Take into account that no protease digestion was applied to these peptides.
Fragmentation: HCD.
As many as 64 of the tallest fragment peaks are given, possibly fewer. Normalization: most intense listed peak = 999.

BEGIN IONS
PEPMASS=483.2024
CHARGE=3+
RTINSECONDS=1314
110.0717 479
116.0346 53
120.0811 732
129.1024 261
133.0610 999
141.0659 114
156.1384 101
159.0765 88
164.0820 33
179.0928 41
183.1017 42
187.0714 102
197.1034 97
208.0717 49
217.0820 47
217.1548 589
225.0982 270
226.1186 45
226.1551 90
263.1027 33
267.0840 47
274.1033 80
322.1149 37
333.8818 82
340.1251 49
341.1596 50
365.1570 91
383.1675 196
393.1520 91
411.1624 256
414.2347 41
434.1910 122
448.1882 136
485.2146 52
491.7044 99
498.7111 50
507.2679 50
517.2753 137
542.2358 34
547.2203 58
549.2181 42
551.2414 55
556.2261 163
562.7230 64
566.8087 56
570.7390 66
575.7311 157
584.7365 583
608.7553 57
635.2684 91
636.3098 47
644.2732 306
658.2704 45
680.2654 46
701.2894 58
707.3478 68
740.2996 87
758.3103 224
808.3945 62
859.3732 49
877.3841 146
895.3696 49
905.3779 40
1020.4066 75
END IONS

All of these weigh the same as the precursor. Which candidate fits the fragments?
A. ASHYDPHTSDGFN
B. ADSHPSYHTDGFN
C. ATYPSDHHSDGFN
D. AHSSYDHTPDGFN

B.

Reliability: high, 99%
Annotation: y1 at 133.0610; b2 at 187.0714; b3 at 274.1033; b4 at 411.1624; b7 at 758.3103; b8 at 895.3696; b8 2+ at 448.1882; b9 2+ at 498.7111; b10 2+ at 556.2261; b11 2+ at 584.7365; b12 2+ at 658.2704; y1-NH3 at 116.0346; y2-NH3 at 263.1027; y9-NH3 at 1020.4066; y12-NH3 2+ at 680.2654; b4-H2O at 393.1520; b7-H2O at 740.2996; b10-H2O 2+ at 547.2203; b11-H2O 2+ at 575.7311; a2 at 159.0765; a4 at 383.1675; internal SH-CO at 197.1034; internal TD at 217.0820; internal SH at 225.0982; internal DSH-H2O at 322.1149; internal DSH at 340.1251; internal HPSY at 485.2146; internal PSYHTD at 701.2894; imm. H at 110.0717; imm. F at 120.0811